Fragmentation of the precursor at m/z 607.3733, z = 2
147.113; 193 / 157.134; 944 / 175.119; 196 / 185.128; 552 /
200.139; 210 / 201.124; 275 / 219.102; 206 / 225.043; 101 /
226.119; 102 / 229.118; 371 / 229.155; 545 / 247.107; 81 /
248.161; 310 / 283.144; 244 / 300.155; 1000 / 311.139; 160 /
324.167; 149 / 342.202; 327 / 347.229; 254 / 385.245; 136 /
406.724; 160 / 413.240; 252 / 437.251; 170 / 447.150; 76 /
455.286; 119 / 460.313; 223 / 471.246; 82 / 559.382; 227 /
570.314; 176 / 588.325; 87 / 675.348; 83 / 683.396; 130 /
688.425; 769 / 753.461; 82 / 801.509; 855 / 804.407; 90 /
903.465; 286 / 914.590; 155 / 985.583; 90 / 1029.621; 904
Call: ALDLIEVLVTK 0.99
Modifications: none; Theoretical neutral mass: 1212.7329 Da; Intensity explained: 70%; Protein match: Myb-binding protein 1A (Mybbp1a, Q7TPV4); Protein positions: 827-837; Order not fixed by the main ion series: A1-L2
Interpreted peaks: y1 = 147.113 | a2 = 157.134 | b2 = 185.128 | internal-VT = 201.124 | internal-LD = 229.118 | y2 = 248.161 | b3 = 300.155 | internal-LDL = 342.202 | y3 = 347.229 | a4 = 385.245 | b4 = 413.240 | internal-LDLI = 455.286 | y4 = 460.313 | internal-DLIE = 471.246 | y5 = 559.382 | y6 = 688.425 | y7 = 801.509 | y8 = 914.590 | y9 = 1029.621

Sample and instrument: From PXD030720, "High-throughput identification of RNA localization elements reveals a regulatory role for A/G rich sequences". Sample organism: Mus musculus. The sample: material: RNA pull-down eluate from differentiated neuronal cell lysate; extract: desthiobiotinylated RNA affinity purification. Enzymatic digestion was performed using trypsin. Mass spectrometer used: Q Exactive HF. Where isotope peaks gave a fragment's charge, it was converted to its singly charged m/z.